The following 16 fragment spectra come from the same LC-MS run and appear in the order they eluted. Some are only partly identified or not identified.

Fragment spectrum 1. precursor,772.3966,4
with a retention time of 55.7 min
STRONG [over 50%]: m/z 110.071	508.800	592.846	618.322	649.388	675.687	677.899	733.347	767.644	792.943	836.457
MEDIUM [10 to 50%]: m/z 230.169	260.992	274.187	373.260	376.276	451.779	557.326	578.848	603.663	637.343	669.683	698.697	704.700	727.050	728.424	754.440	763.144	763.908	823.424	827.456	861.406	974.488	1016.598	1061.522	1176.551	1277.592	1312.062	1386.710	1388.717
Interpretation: [TMT6plex]-K[TMT6plex]WENPALGTESHTDSLQN[Deamidated]GSAEVR with an M+1 precursor
Estimated confidence: 0.90
Intensity explained: 80%; Source protein: LIM zinc-binding domain-containing protein (LIMA1, A0ABI8ABU0)
Ion assignments:
274.19	y2
618.32	y6
733.35	y7
861.41	y8
974.49	y9
1061.52	y10
1176.55	y11
1277.59	y12
451.78	b3^2
1016.60	b4
508.80	b4^2
557.33	b5^2
592.85	b6^2
649.39	b7^2
677.90	b8^2
728.42	b9^2
792.94	b10^2
836.46	b11^2
603.66	b12^3
637.34	b13^3
675.69	b14^3
704.70	b15^3
823.42	b18^3
827.46	b11-H2O^2
767.64	parent-H2O^4
110.07	imm(H)
230.17	cleaved tag

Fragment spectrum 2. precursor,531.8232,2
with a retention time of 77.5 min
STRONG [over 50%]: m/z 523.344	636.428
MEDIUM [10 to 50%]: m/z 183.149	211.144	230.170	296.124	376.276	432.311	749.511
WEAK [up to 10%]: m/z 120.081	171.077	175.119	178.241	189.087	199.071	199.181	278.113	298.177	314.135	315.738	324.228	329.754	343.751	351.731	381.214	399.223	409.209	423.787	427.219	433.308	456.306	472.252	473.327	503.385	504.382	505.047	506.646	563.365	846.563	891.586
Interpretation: ESPLLFK[TMT6plex]
Estimated confidence: 0.99
Intensity explained: 82%; Source protein: FERM domain-containing protein (MSN, A0ABI7X2K5)
Ion assignments:
376.28	y1
523.34	y2
636.43	y3
749.51	y4
846.56	y5
423.79	y5^2
314.14	b3
427.22	b4
199.07	b2-H2O
296.12	b3-H2O
409.21	b4-H2O
189.09	a2
399.22	a4
183.15	internal PL-CO
211.14	internal PL
298.18	internal SPL
324.23	internal PLL
120.08	imm(F)
230.17	cleaved tag

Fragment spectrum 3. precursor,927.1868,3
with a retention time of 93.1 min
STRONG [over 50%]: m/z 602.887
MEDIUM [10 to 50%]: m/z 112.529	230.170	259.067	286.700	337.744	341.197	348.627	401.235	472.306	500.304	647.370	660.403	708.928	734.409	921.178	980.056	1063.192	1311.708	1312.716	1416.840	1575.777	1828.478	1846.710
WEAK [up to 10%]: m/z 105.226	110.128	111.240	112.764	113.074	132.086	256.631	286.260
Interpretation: [TMT6plex]-GNVFSSPTVSGTPN[Deamidated]K[TMT6plex]ETAGLK[TMT6plex]
Estimated confidence: 0.90
Intensity explained: 63%; Source protein: Caldesmon 1 (CALD1, A0ABI7WYJ1)
Ion assignments:
602.89	y7^2
660.40	y8^2
1416.84	y9
708.93	y9^2
980.06	y15^2
401.24	b2
500.30	b3
647.37	b4
734.41	b5
1575.78	b14
472.31	a3
921.18	parent-H2O^3
230.17	cleaved tag

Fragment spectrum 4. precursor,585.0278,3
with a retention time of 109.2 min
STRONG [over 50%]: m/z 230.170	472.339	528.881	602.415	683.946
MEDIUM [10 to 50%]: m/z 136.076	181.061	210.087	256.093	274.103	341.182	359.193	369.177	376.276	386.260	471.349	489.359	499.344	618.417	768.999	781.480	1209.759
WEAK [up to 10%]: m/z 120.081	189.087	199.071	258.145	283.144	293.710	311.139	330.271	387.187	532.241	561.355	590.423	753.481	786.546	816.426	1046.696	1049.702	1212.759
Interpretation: ESGLYFIK[TMT6plex]PLK[TMT6plex]
Estimated confidence: 0.99
Intensity explained: 81%; Source protein: Fibrinogen C-terminal domain-containing protein (FGG, A0ABI7YZQ5)
Ion assignments:
376.28	y1
489.36	y2
293.71	y3^2
472.34	y4^2
528.88	y5^2
602.42	y6^2
683.95	y7^2
769.00	y9^2
274.10	b3
387.19	b4
471.35	y2-H2O
199.07	b2-H2O
256.09	b3-H2O
369.18	b4-H2O
532.24	b5-H2O
189.09	a2
359.19	a4
258.15	internal SGL
283.14	internal YF-CO
311.14	internal YF
618.42	internal FIK[TMT6plex]
781.48	internal YFIK[TMT6plex]
120.08	imm(F)
136.08	imm(Y)
230.17	cleaved tag

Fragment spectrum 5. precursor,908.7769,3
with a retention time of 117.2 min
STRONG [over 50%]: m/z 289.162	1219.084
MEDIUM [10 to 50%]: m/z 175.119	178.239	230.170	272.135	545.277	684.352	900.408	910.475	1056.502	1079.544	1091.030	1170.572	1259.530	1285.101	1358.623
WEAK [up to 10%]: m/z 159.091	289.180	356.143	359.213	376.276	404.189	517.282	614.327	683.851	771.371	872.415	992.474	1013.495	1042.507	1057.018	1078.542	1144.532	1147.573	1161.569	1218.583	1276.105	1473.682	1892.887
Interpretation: [TMT6plex]-EGEPEELMVDNWRPAQPLN[Deamidated]NR
Estimated confidence: 0.99
Intensity explained: 52%; Source protein: Carbonic anhydrase (CA2, A0ABI7XXQ5)
Ion assignments:
175.12	y1
289.16	y2
404.19	y3
614.33	y5
910.48	y8
683.85	y11^2
359.21	b1
545.28	b3
771.37	b5
900.41	b6
1013.50	b7
1144.53	b8
1358.62	b10
1218.58	b19^2
272.14	y2-NH3
872.42	a6
356.14	internal EPE
159.09	imm(W)
230.17	cleaved tag

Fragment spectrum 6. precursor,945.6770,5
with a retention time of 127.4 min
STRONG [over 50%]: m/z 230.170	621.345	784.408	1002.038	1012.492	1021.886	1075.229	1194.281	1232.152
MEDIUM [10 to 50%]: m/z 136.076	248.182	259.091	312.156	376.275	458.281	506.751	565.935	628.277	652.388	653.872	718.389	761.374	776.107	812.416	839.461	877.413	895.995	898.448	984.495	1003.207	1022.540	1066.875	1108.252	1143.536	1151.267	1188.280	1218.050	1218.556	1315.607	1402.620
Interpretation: [TMT6plex]-DIYYNNMEEVC[Carbamidomethyl]GGEK[TMT6plex]PYLSPDILEEK[TMT6plex]HC[Carbamidomethyl]EFK[TMT6plex] with an M+1 precursor
Estimated confidence: 0.99
Intensity explained: 73%; Source protein: GB1/RHD3-type G domain-containing protein (ATL3, A0ABI8AGF4)
Ion assignments:
376.28	y1
652.39	y3
812.42	y4
653.87	y6^2
718.39	y7^2
839.46	y9^2
896.00	y10^2
1002.04	y12^2
1232.15	y16^2
1021.89	y20^3
1075.23	y21^3
1108.25	y22^3
1151.27	y23^3
1194.28	y24^3
458.28	b2
621.35	b3
784.41	b4
898.45	b5
1012.49	b6
1143.54	b7
984.50	a6
259.09	internal EE
136.08	imm(Y)
230.17	cleaved tag

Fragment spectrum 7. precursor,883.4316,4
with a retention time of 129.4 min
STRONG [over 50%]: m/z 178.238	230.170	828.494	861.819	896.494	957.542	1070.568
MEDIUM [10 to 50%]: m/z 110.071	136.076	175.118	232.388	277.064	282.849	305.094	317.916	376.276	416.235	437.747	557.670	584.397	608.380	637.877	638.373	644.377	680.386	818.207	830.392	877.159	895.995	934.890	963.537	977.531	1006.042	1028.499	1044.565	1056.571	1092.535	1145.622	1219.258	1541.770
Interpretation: [TMT6plex]-AVLASM[Oxidation]DNENMHTPDIGGQGTTSEAIQDIIR with an M+1 precursor
Estimated confidence: 0.65
Other candidates: [TMT6plex]-AVLASMDNENM[Oxidation]HTPDIGGQGTTSEAIQDIIR with an M+1 precursor, 0.15; something unlisted, 0.20
Ion assignments (best match):
175.12	y1
644.38	y5
828.49	y7
957.54	y8
1044.57	y9
1145.62	y10
584.40	b4
830.39	b13^2
110.07	imm(H)
230.17	cleaved tag

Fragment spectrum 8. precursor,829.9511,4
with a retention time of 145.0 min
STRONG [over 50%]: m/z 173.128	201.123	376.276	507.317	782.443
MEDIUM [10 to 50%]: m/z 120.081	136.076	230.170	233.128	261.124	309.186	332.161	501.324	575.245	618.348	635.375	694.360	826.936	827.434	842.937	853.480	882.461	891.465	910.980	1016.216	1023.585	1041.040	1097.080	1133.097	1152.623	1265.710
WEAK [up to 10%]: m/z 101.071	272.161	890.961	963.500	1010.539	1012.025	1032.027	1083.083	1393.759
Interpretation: SLAPYAQDVQEK[TMT6plex]LNHQLEGLAFQMK[TMT6plex]
Estimated confidence: 0.90
Intensity explained: 76%; Source protein: Apolipoprotein A-IV (APOA4, M3W955)
Ion assignments:
376.28	y1
507.32	y2
635.38	y3
782.44	y4
853.48	y5
1023.59	y7
1152.62	y8
1265.71	y9
1393.76	y10
201.12	b2
272.16	b3
1083.08	b17^2
618.35	y3-NH3
173.13	a2
233.13	internal PY-CO
261.12	internal PY
332.16	internal APY
575.25	internal PYAQD
101.07	imm(Q)
120.08	imm(F)
136.08	imm(Y)
230.17	cleaved tag

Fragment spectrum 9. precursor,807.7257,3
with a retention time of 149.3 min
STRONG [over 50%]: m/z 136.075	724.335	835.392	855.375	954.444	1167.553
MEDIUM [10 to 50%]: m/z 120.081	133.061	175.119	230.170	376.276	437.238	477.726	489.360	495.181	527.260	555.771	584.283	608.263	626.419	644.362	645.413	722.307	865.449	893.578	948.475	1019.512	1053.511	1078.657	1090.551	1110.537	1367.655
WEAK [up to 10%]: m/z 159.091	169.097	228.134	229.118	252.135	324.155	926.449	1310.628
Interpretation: [TMT6plex]-YESDMVVGGYAALINLC[Carbamidomethyl]C[Carbamidomethyl]R with an M+1 precursor
Estimated confidence: 0.99
Intensity explained: 71%; Source protein: PROP1-like PPR domain-containing protein (LRPPRC, A0ABI7XU63)
Ion assignments:
175.12	y1
495.18	y3
608.26	y4
722.31	y5
835.39	y6
948.48	y7
1019.51	y8
1090.55	y9
1310.63	y11
1367.66	y12
724.34	b4
855.38	b5
954.44	b6
1053.51	b7
1110.54	b8
1167.55	b9
926.45	a6
228.13	internal IN
136.08	imm(Y)
230.17	cleaved tag

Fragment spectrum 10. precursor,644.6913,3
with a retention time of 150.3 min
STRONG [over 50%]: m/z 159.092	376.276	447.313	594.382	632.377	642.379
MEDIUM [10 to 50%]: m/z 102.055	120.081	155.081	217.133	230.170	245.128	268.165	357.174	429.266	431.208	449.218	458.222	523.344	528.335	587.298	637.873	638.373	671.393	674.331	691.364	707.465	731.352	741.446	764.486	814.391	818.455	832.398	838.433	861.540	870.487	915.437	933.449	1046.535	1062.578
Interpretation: AAGVNVEPFWPGLFAK[TMT6plex]
Estimated confidence: 0.90
Intensity explained: 36%; Source protein: Large ribosomal subunit protein P1 (A0ABI7XUW7)
Ion assignments:
376.28	y1
447.31	y2
594.38	y3
707.47	y4
764.49	y5
861.54	y6
268.17	internal PGL
431.21	internal PFW
102.06	imm(E)
120.08	imm(F)
159.09	imm(W)
230.17	cleaved tag

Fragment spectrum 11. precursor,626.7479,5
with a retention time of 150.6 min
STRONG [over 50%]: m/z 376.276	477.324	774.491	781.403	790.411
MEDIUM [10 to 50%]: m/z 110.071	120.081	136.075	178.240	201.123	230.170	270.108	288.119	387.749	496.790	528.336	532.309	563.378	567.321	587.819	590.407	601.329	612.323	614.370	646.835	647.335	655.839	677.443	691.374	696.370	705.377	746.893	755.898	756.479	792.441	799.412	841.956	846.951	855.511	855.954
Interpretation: [TMT6plex]-GLQVVEHAC[Carbamidomethyl]SVTSLLLGETMPSITK[TMT6plex] with an M+1 precursor
Estimated confidence: 0.99
Intensity explained: 81%; Source protein: methylmalonate-semialdehyde dehydrogenase (CoA acylating) (ALDH6A1, A0ABI8AAA9)
Ion assignments:
376.28	y1
477.32	y2
590.41	y3
677.44	y4
774.49	y5
387.75	y5^2
528.34	b3
855.51	b6
496.79	b7^2
532.31	b8^2
612.32	b9^2
655.84	b10^2
705.38	b11^2
755.90	b12^2
799.41	b13^2
855.95	b14^2
756.48	y5-H2O
587.82	y9-H2O^2
646.84	b10-H2O^2
696.37	b11-H2O^2
746.89	b12-H2O^2
790.41	b13-H2O^2
846.95	b14-H2O^2
201.12	internal VT
270.11	internal GET-H2O
288.12	internal GET
110.07	imm(H)
230.17	cleaved tag
647.34	b10-H2O^2 isotope

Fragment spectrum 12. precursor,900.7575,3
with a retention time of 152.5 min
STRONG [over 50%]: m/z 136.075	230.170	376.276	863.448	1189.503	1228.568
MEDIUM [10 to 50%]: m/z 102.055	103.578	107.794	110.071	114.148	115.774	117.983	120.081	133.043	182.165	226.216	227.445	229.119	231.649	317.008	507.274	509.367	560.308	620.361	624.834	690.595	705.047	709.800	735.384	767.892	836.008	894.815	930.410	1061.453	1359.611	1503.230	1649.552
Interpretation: [TMT6plex]-NYIN[Deamidated]QYSDIAVQMMMHMQPR
Estimated confidence: 0.90
Intensity explained: 51%; Source protein: Prosaposin (PSAP, A0ABI7YHN0)
Ion assignments:
930.41	y7
1061.45	y8
1189.50	y9
1359.61	y11
507.27	b2
620.36	b3
735.38	b4
863.45	b5
1228.57	b8
229.12	internal IN[Deamidated]
110.07	imm(H)
136.08	imm(Y)
230.17	cleaved tag

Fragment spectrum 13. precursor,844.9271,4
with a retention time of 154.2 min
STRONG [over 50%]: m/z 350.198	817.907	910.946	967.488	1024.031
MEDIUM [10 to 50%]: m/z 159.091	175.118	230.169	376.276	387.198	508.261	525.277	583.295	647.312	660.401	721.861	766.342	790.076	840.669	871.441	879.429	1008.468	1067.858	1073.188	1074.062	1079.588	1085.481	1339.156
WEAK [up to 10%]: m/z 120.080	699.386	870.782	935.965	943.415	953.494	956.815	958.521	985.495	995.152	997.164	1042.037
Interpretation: [TMT6plex]-YDEELEERLVEWIIVQC[Carbamidomethyl]GADVGRPDR with an M+1 precursor
Estimated confidence: 0.99
Intensity explained: 86%; Source protein: Transgelin (TAGLN, A0ABI8ADB1)
Ion assignments:
175.12	y1
387.20	y3
699.39	y6
350.20	y6^2
721.86	y13^2
871.44	y15^2
935.97	y16^2
985.50	y17^2
1042.04	y18^2
790.08	y20^3
870.78	y22^3
956.82	y24^3
995.15	y25^3
508.26	b2
766.34	b4
879.43	b5
1008.47	b6
647.31	b8^2
817.91	b11^2
910.95	b12^2
967.49	b13^2
1024.03	b14^2
1339.16	b20^2
997.16	b23^3
1067.86	b25^3
583.30	y5-NH3
1085.48	y10-NH3
159.09	imm(W)
230.17	cleaved tag

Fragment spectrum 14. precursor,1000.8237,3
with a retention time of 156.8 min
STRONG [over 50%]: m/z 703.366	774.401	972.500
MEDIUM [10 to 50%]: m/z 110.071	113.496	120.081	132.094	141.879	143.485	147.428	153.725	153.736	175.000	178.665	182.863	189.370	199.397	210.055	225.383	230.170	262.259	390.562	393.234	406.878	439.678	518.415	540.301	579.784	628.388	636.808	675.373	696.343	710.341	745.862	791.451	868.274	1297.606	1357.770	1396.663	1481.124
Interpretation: [TMT6plex]-AVLDYHDDNFAIVFAAMGVNMETAR with an M+1 precursor
Estimated confidence: 0.90
Intensity explained: 30%; Source protein: Vacuolar proton pump subunit B (ATP6V1B1, A0ABI7XNK7)
Ion assignments:
1297.61	y12
1396.66	y13
628.39	b4
791.45	b5
579.78	b8^2
636.81	b9^2
710.34	b10^2
745.86	b11^2
110.07	imm(H)
120.08	imm(F)
230.17	cleaved tag

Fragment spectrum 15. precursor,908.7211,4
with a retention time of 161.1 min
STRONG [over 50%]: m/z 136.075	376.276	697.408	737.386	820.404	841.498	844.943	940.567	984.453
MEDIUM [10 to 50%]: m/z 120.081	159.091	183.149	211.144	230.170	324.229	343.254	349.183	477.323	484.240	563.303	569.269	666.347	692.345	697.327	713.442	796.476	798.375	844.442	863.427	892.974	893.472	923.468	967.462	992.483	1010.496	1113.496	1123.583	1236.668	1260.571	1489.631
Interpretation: [TMT6plex]-DFAEQFM[Oxidation]YEYSINYGQAPLPLLVGYTK[TMT6plex]
Estimated confidence: 0.85
Other candidates: something unlisted, 0.15
Intensity explained: 33%; Source protein: Vitamin D-binding protein (GC, A0ABI7XRM3)
Ion assignments:
376.28	y1
477.32	y2
697.41	y4
796.48	y5
563.30	b3
692.35	b4
820.40	b5
324.23	internal LPL
120.08	imm(F)
136.08	imm(Y)
230.17	cleaved tag

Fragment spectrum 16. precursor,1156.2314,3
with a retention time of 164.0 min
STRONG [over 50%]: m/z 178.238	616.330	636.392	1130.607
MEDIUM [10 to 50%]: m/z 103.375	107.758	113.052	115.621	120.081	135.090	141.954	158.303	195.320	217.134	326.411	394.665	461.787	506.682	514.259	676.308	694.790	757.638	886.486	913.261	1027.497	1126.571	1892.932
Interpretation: [TMT6plex]-EWAPGAEGVFLTGDFNDWNPFSYPYK[TMT6plex] with an M+1 precursor
Estimated confidence: 0.55
Other candidates: something unlisted, 0.45
Ion assignments:
636.39	y3
886.49	y5
1130.61	y7
616.33	b3
1027.50	b8
1126.57	b9
120.08	imm(F)

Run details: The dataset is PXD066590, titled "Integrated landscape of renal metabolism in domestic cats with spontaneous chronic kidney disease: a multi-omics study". The analysed material came from Felis catus. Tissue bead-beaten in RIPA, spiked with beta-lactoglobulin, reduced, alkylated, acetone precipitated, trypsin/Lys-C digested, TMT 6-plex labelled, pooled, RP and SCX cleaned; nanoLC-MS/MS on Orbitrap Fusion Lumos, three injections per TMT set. Experimental condition: material: kidney medulla. Protein digestion was performed with trypsin. Instrument for these spectra: Orbitrap Fusion Lumos.